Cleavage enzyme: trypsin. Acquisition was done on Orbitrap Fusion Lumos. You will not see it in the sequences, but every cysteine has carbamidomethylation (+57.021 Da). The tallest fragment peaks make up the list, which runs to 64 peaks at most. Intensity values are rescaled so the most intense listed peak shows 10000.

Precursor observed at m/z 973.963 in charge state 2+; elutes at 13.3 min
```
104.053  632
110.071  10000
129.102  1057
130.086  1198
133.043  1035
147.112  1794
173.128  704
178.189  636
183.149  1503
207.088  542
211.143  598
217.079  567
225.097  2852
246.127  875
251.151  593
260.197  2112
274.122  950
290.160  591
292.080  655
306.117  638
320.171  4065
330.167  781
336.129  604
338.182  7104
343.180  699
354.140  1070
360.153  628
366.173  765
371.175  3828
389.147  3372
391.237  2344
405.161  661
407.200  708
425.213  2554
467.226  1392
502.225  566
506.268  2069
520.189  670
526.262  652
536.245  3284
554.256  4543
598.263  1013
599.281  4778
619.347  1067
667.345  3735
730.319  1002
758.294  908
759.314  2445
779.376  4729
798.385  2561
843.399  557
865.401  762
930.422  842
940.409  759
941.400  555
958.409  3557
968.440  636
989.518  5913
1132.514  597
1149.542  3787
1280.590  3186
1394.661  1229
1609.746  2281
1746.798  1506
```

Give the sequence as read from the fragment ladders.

The precursor m/z of 973.963 at charge 2+ translates to a neutral mass of 1945.911 Da.

y-ion ladder, read starting at the C-terminus, from H2O plus a proton (19.018):
y1 147.112: +128.094 = K
y2 260.197: +113.085 = L/I
y3 391.237: +131.040 = M
y4 506.268: +115.031 = D
y5 619.347: +113.079 = L/I
y6 779.376: +160.029 = C(+57.02)
y8 989.518: +210.142 = a gap, perhaps L/I + P
y9 1149.542: +160.024 = C(+57.02)
y10 1280.590: +131.048 = M
y(n) 1609.746: +329.156 = a gap of unknown composition
y(n) 1746.798: +137.052 = H
Spacing between the final y ion and MH+: 200.12 = a gap, perhaps L/I + S, or T + V

b series, N-terminal residue first, counted from a proton (1.007):
b(n) 338.182: +337.175 = a gap of unknown composition
b(n) 425.213: +87.031 = S
b(n) 554.256: +129.043 = E
b(n) 667.345: +113.089 = L/I
b(n) 798.385: +131.040 = M
b(n) 958.409: +160.024 = C(+57.02)

Partial sequence: <200.12>HSELMC<210.142>CLDMLK. Any L could be I.

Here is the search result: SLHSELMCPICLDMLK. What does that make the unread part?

SL weighs 200.116, for the gap of 200.12.
PI weighs 210.137, for the gap of 210.142.
The whole peptide comes to 1945.913 Da, against 1945.911 measured.

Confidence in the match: confident, 99%
Interpreted peaks:
- imm. M, 104.05
- imm. H, 110.07
- y1-H2O, 129.10
- y1-NH3, 130.09
- imm. C(cam), 133.04
- y1, 147.11
- a2, 173.13
- internal-PI-CO, 183.15
- internal-HS-H2O, 207.09
- internal-PI, 211.14
- internal-SE, 217.08
- internal-HS, 225.10
- internal-IC-CO, 246.13
- internal-LH, 251.15
- y2, 260.20
- internal-IC, 274.12
- internal-MC, 292.08
- b3-H2O, 320.17
- internal-SEL, 330.17
- internal-HSE-H2O, 336.13
- b3, 338.18
- internal-HSE, 354.14
- internal-CPI, 371.18
- internal-CLD, 389.15
- y3, 391.24
- internal-LMC, 405.16
- b4-H2O, 407.20
- b4, 425.21
- internal-LHSE, 467.23
- y4, 506.27
- internal-CLDM, 520.19
- a5, 526.26
- b5-H2O, 536.25
- b5, 554.26
- internal-PICLD, 599.28
- y5, 619.35
- b6, 667.35
- y6, 779.38
- b7, 798.39
- y14-NH3^2+, 865.40
- b8-H2O, 940.41
- b8, 958.41
- y8, 989.52
- y9-NH3, 1132.51
- y9, 1149.54
- y10, 1280.59
- y13, 1609.75
- y14, 1746.80